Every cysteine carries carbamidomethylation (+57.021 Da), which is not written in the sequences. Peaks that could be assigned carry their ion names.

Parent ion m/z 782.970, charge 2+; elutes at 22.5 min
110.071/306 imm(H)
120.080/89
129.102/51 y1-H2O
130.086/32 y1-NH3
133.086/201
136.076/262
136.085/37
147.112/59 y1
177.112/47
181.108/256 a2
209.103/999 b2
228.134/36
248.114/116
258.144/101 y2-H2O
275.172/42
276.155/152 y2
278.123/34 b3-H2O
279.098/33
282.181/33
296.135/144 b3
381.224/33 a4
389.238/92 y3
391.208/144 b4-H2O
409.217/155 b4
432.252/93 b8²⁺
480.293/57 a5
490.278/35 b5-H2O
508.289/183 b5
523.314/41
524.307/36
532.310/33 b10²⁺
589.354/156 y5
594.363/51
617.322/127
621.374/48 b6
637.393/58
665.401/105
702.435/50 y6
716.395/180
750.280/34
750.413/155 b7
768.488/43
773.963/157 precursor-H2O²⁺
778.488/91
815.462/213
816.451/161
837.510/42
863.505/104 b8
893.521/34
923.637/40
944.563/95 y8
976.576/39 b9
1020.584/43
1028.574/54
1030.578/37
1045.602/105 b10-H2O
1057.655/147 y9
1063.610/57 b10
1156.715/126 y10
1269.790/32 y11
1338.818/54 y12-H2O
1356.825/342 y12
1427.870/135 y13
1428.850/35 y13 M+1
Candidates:
#1 HASIVIEIISLLEK (high, 99%)
PTMs: none
Calculated monoisotopic mass: 1563.9236 Da
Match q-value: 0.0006
Species: Helicobacter pylori
Neutral mass: 1563.925 Da
Order not fixed by the main ion series: none

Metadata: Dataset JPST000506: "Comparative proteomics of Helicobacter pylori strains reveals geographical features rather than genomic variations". The protease here was trypsin.